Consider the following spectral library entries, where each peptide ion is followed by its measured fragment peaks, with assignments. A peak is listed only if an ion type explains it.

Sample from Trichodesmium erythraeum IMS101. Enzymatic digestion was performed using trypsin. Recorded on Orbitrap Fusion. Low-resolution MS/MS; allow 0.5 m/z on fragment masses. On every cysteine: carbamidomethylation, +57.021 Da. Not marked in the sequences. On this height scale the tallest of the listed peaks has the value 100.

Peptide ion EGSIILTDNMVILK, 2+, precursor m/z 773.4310
mz 256.02 relInt 72 ion b3-H2O
mz 260.21 relInt 24 ion y2
mz 274.12 relInt 62 ion b3
mz 359.19 relInt 34 ion a4
mz 369.11 relInt 62 ion b4-H2O
mz 373.27 relInt 25 ion y3
mz 387.10 relInt 23 ion b4
mz 472.28 relInt 30 ion y4
mz 482.28 relInt 23 ion b5-H2O
mz 717.34 relInt 22 ion y6
mz 832.42 relInt 25 ion y7
mz 933.44 relInt 63 ion y8
mz 934.39 relInt 33 ion y8 M+1
mz 1046.51 relInt 100 ion y9
mz 1047.54 relInt 49 ion y9 M+1
mz 1159.64 relInt 40 ion y10
Estimated probability: 0.99

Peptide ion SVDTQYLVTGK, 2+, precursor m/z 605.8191
mz 136.05 relInt 22 ion imm. Y
mz 159.06 relInt 100 ion a2
mz 187.07 relInt 26 ion b2
mz 204.10 relInt 17 ion y2
mz 305.17 relInt 29 ion y3
mz 403.09 relInt 23 ion b4
mz 404.20 relInt 24 ion y4
mz 517.26 relInt 24 ion y5
mz 680.30 relInt 25 ion y6
mz 1024.38 relInt 19 ion y9
Estimated probability: 0.99